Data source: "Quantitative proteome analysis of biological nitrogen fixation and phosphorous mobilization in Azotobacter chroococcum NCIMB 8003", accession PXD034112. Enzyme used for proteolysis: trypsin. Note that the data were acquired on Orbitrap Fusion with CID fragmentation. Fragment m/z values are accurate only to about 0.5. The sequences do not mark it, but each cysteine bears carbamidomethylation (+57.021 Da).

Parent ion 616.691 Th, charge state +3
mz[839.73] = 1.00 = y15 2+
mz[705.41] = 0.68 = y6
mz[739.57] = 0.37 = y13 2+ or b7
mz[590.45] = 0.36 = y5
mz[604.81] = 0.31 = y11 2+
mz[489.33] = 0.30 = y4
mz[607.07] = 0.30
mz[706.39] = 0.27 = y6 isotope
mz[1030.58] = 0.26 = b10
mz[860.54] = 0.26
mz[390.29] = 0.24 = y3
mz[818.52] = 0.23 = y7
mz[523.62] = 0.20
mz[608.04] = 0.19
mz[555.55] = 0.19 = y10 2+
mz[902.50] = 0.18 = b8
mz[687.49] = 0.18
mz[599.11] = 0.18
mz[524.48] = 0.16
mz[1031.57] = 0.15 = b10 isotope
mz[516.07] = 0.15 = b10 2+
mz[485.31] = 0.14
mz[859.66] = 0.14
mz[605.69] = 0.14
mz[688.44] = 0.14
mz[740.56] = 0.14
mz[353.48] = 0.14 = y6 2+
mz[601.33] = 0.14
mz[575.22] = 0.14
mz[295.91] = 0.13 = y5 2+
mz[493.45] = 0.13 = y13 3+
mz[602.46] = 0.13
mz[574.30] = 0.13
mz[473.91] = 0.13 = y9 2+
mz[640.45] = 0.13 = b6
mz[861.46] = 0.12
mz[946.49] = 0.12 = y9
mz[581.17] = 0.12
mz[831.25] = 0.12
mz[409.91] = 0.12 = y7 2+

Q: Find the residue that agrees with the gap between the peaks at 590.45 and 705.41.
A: Between the peaks lies a gap of 114.96, matching aspartate (D), for which the residue mass is 115.03.

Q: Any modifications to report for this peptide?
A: No modifications to list.

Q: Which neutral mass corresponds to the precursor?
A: The m/z less the proton mass (1.00728), all multiplied by 3, is 1847.051 Da.

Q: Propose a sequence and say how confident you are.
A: AVAERIVYGALDTVKSR - confident, 99%

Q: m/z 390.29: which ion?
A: It is y3 at m/z 390.29: the last 3 residues (KSR), charge 1+.

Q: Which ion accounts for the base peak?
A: mz=839.73; ion=y15 2+; description=the last 15 residues (AERIVYGALDTVKSR), charge 2+

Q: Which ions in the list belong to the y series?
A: y3, y4, y5, y6, y7, y9, y10, y11, y13 and y15.

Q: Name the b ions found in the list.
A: b6, b8 and b10.